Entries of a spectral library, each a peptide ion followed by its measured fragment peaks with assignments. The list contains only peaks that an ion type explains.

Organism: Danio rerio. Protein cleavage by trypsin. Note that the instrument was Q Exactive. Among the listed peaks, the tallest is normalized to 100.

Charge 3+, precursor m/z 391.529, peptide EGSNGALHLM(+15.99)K
mass_to_charge = 84.045 ab = 24 ann = imm(E-18)
mass_to_charge = 84.081 ab = 31 ann = imm(K-17)
mass_to_charge = 86.097 ab = 100 ann = imm(L/I)
mass_to_charge = 87.055 ab = 6 ann = imm(N)
mass_to_charge = 102.055 ab = 13 ann = a1
mass_to_charge = 110.071 ab = 23 ann = imm(H)
mass_to_charge = 129.102 ab = 34 ann = y1-18
mass_to_charge = 130.086 ab = 20 ann = y1-17
mass_to_charge = 147.113 ab = 36 ann = y1
mass_to_charge = 159.076 ab = 3 ann = a2
mass_to_charge = 169.060 ab = 7 ann = b2-18
mass_to_charge = 272.647 ab = 4 ann = y4^2+
mass_to_charge = 274.104 ab = 3 ann = b3
mass_to_charge = 294.147 ab = 4 ann = y2
mass_to_charge = 329.190 ab = 3 ann = y5^2+
mass_to_charge = 361.219 ab = 3 ann = y7-64^2+
mass_to_charge = 393.219 ab = 3 ann = y7^2+
mass_to_charge = 407.236 ab = 4 ann = y3
mass_to_charge = 441.727 ab = 4 ann = y8-17^2+
mass_to_charge = 544.291 ab = 3 ann = y4
Posterior probability: 99%

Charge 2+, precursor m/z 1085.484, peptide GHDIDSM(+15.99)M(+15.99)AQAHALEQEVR
mass_to_charge = 175.119 ab = 30 ann = y1
mass_to_charge = 195.087 ab = 24 ann = b2
mass_to_charge = 274.186 ab = 25 ann = y2
mass_to_charge = 292.103 ab = 13 ann = b3-18
mass_to_charge = 310.113 ab = 50 ann = b3
mass_to_charge = 395.203 ab = 14 ann = a4
mass_to_charge = 403.227 ab = 9 ann = y3
mass_to_charge = 423.195 ab = 14 ann = b4
mass_to_charge = 531.284 ab = 21 ann = y4
mass_to_charge = 538.223 ab = 31 ann = b5
mass_to_charge = 660.328 ab = 23 ann = y5
mass_to_charge = 773.418 ab = 27 ann = y6
mass_to_charge = 844.454 ab = 38 ann = y7
mass_to_charge = 981.509 ab = 53 ann = y8
mass_to_charge = 990.362 ab = 7 ann = b9
mass_to_charge = 1052.542 ab = 36 ann = y9
mass_to_charge = 1053.485 ab = 100 ann = p-64^2+
mass_to_charge = 1076.490 ab = 18 ann = p-18^2+
mass_to_charge = 1180.605 ab = 33 ann = y10
mass_to_charge = 1251.629 ab = 22 ann = y11
mass_to_charge = 1262.521 ab = 10 ann = b12-64
mass_to_charge = 1334.668 ab = 13 ann = y12-64
mass_to_charge = 1568.736 ab = 17 ann = y14-64
Posterior probability: 99%